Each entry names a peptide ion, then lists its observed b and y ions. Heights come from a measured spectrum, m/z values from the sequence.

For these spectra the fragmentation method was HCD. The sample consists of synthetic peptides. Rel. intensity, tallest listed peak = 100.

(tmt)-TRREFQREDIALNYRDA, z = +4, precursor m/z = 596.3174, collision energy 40
  [205.082, 8] <y2>
  [322.214, 37] <b3++>
  [361.183, 7] <y3>
  [401.902, 5] <b7+++>
  [444.916, 13] <b8+++>
  [460.269, 3] <b5++>
  [483.258, 100] <b9+++>
  [520.953, 12] <b10+++>
  [524.246, 16] <y4>
  [544.632, 16] <b11+++>
  [582.327, 14] <b12+++>
  [620.341, 27] <b13+++>
  [638.289, 51] <y5>
  [666.870, 7] <b8++>
  [674.695, 9] <b14+++>
  [751.373, 51] <y6>
  [805.900, 9] <y13++>
  [822.410, 37] <y7>
  [870.421, 11] <y14++>
  [935.495, 62] <y8>

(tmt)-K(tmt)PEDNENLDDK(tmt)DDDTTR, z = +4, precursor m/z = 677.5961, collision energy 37
  [175.119, 32] <y1>
  [276.167, 5] <y2>
  [294.218, 49] <b1++>
  [342.744, 2] <b2++>
  [377.214, 69] <y3>
  [407.265, 17] <b3++>
  [464.779, 100] <b4++>
  [492.241, 42] <y4>
  [521.800, 19] <b5++>
  [540.280, 54] <y7++>
  [586.322, 25] <b6++>
  [587.428, 24] <b1>
  [597.794, 59] <y8++>
  [607.268, 32] <y5>
  [643.343, 37] <b7++>
  [655.307, 10] <y9++>
  [662.696, 5] <b11+++>
  [699.885, 10] <b8++>
  [701.039, 20] <b12+++>
  [707.652, 3] <y16+++>
  [711.849, 10] <y10++>
  [722.295, 5] <y6>
  [739.381, 32] <b13+++>
  [757.399, 37] <b9++>
  [768.871, 14] <y11++>
  [777.723, 54] <b14+++>
  [811.406, 7] <b15+++>
  [814.912, 24] <b10++>
  [833.392, 7] <y12++>
  [845.089, 32] <b16+++>
  [890.413, 39] <y13++>
  [928.550, 5] <b4>
  [947.927, 10] <y14++>
  [1012.448, 3] <y15++>
  [1060.974, 44] <y16++>
  [1171.636, 3] <b6>
  [1194.580, 5] <y8>

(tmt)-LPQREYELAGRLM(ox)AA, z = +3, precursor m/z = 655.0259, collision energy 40
  [161.092, 18] <y2>
  [308.127, 4] <y3>
  [343.254, 100] <b1>
  [362.737, 20] <b4++>
  [427.258, 11] <b5++>
  [440.307, 4] <b2>
  [508.790, 7] <b6++>
  [568.366, 20] <b3>
  [573.311, 34] <b7++>
  [629.853, 23] <b8++>
  [665.372, 23] <b9++>
  [693.883, 18] <b10++>
  [705.371, 5] <y7>
  [762.385, 2] <y13++>
  [771.933, 4] <b11++>
  [810.912, 4] <y14++>
  [818.455, 5] <y8>
  [1145.615, 2] <b7>
  [1386.758, 2] <b10>

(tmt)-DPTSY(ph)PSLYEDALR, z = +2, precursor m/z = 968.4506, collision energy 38
  [175.119, 27] <y1>
  [288.203, 5] <y2>
  [345.197, 100] <b1>
  [359.240, 45] <y3>
  [442.250, 2] <b2>
  [474.267, 12] <y4>
  [543.298, 9] <b3>
  [603.310, 6] <y5>
  [630.330, 10] <b4>
  [766.373, 6] <y6>
  [873.359, 10] <b5>
  [879.457, 4] <y7>
  [966.489, 2] <y8>
  [1057.444, 2] <b7>
  [1063.542, 24] <y9>
  [1170.528, 3] <b8>
  [1306.572, 2] <y10>
  [1333.591, 2] <b9>
  [1393.604, 3] <y11>
  [1577.661, 4] <b11>
  [1591.704, 17] <y13>

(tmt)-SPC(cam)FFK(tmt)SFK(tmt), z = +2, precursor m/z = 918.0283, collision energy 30
  [317.202, 42] <b1>
  [376.276, 14] <y1>
  [484.321, 2] <y4++>
  [523.344, 7] <y2>
  [557.855, 3] <y5++>
  [574.286, 5] <b3>
  [610.376, 11] <y3>
  [613.344, 5] <b6++>
  [631.389, 3] <y6++>
  [656.860, 2] <b7++>
  [721.354, 5] <b4>
  [730.394, 6] <b8++>
  [759.931, 100] <y8++>
  [868.422, 7] <b5>
  [967.634, 10] <y4>
  [1114.703, 8] <y5>
  [1225.680, 8] <b6>
  [1261.771, 6] <y6>
  [1312.712, 4] <b7>
  [1421.802, 2] <y7>
  [1459.781, 5] <b8>
  [1518.854, 35] <y8>

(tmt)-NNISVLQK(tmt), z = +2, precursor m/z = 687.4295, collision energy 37
  [344.213, 54] <b1>
  [376.276, 97] <y1>
  [458.256, 100] <b2>
  [504.334, 61] <y2>
  [571.340, 58] <b3>
  [617.418, 80] <y3>
  [658.372, 80] <b4>
  [716.487, 29] <y4>
  [757.441, 72] <b5>
  [803.519, 75] <y5>
  [870.525, 50] <b6>
  [916.603, 18] <y6>
  [998.583, 23] <b7>
  [1030.646, 20] <y7>

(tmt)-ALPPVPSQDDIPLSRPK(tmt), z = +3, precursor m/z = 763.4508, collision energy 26
  [301.207, 17] <b1>
  [414.291, 74] <b2>
  [463.803, 11] <y6++>
  [473.328, 6] <y2>
  [511.344, 3] <b3>
  [520.345, 91] <y7++>
  [577.858, 17] <y8++>
  [707.465, 31] <b5>
  [791.444, 34] <y12++>
  [889.504, 9] <y14++>
  [908.512, 3] <b15++>
  [926.598, 14] <y6>
  [938.031, 100] <y15++>
  [994.573, 9] <y16++>
  [1134.636, 6] <b9>
  [1249.663, 20] <b10>
  [1362.747, 3] <b11>
  [1581.880, 3] <y12>

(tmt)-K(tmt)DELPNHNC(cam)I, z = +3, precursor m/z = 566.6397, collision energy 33
  [292.133, 18] <y2>
  [294.218, 2] <b1++>
  [351.731, 24] <b2++>
  [406.175, 8] <y3>
  [416.252, 17] <b3++>
  [472.794, 24] <b4++>
  [521.321, 8] <b5++>
  [543.234, 5] <y4>
  [578.342, 100] <b6++>
  [646.872, 32] <b7++>
  [702.455, 2] <b2>
  [703.893, 13] <b8++>
  [754.330, 3] <y6>
  [831.498, 1] <b3>
  [944.582, 3] <b4>
  [1155.677, 4] <b6>